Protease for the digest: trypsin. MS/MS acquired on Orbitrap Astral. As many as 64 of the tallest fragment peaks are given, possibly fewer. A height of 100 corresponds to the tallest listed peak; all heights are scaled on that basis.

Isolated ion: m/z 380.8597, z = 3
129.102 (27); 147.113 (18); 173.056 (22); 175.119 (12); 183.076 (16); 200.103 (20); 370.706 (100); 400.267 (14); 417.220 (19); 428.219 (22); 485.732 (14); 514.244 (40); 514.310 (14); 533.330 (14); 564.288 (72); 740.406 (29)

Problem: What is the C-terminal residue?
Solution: Arginine (R)

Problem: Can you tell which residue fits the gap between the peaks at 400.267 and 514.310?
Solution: The interval measures 114.043 and matches asparagine (N), residue mass 114.043.

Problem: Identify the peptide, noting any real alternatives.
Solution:
#1 IGDDPENPKR (0.99)

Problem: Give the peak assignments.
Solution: [(173.056, "int(GD)"), (175.119, "y1"), (370.706, "y6++"), (400.267, "y3"), (428.219, "y7++"), (485.732, "y8++"), (514.244, "y9++"), (514.310, "y4"), (740.406, "y6")]